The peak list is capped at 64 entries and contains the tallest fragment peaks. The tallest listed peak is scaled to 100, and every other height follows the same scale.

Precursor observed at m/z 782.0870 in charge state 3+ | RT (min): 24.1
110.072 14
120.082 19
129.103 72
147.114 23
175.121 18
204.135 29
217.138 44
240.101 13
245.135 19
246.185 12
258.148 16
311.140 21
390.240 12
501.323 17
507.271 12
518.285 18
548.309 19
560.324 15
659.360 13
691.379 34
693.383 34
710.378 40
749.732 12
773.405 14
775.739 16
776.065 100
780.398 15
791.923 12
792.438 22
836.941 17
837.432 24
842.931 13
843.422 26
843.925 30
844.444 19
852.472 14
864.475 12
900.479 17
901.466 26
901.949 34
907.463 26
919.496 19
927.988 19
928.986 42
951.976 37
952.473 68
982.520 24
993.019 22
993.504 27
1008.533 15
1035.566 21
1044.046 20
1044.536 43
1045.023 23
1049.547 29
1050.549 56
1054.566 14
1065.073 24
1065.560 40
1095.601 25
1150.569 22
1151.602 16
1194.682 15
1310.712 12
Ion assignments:
y1	147.114
y2	204.135
y4	390.240
y7	691.379
y8	792.438
y9	907.463
y10	1035.566
y10++	518.285
y11	1150.569
y18++	919.496
y21++	1065.073
b5	507.271
b10	982.520
b11	1095.601
b11++	548.309
b12	1194.682
y1-H2O	129.103
b5-H2O++	245.135
b14-H2O++	710.378
parent-H2O+++	776.065
int. GVT	258.148
immonium H	110.072
immonium F	120.082
Top candidate: SKGPHGVTAFLVDKDTPGFSVGK
Chance of being right: 0.99
Mods: none; Elemental formula: C106H166N28O32; Precursor error: +7.2 ppm; From protein: Acyl-CoA dehydrogenase (DEACI_1116, A0A8S0VW80); Residues: 196-218; Species: Acididesulfobacillus acetoxydans; Neutral mass: 2343.239 Da; Residues whose order the peaks leave open: S1-K2, G3-H5, G6-F10, P17-F19, S20-V21

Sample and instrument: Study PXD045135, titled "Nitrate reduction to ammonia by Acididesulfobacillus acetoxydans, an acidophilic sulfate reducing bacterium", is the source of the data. The sample was prepared from Acididesulfobacillus acetoxydans. Digestion protease: trypsin. Spectra were acquired by HCD fragmentation; the instrument was Orbitrap Exploris 480.